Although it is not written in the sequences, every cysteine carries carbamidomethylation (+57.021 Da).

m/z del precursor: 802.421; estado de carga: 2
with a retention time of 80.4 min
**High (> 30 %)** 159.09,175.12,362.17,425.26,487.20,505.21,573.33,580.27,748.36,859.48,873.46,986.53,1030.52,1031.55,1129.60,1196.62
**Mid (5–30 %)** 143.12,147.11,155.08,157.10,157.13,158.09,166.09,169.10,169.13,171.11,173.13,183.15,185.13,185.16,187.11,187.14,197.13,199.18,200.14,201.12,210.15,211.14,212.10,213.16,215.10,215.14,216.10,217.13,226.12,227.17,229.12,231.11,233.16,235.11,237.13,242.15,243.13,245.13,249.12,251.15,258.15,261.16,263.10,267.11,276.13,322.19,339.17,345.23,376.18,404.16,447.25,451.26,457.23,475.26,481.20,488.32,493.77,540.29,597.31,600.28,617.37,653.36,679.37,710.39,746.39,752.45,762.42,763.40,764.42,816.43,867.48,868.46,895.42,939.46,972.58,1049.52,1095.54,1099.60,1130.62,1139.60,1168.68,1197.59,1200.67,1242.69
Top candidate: VDFLVYDVLDLHR, probability 90%
Molecular formula: C75H114N18O21
Monoisotopic mass: 1602.8406 Da
Cleavages seen: 10 of 12
Source protein: Glutathione S-transferase Mu 1 (GSTM1, P09488)
Organism: Homo sapiens
Measured neutral mass: 1602.827 Da
Specificity: one end was not made by the enzyme
Order not fixed by the main ion series: V1-D2, L11-H12
Ion assignments: 158.09 (y1-NH3), 175.12 (y1), 187.11 (a2), 215.10 (b2), 362.17 (b3), 376.18 (internal DFL), 425.26 (y3), 475.26 (b4), 540.29 (y4), 653.36 (y5), 752.45 (y6), 867.48 (y7), 1030.52 (y8), 1129.60 (y9), 1242.69 (y10)

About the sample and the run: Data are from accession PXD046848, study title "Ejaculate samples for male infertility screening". In terms of species, the sample is from Homo sapiens. Sample conditions: material: seminal plasma; clinical group: healthy normozoospermic fertile. The proteins underwent trypsin digestion. Instrument of acquisition: Q Exactive HF.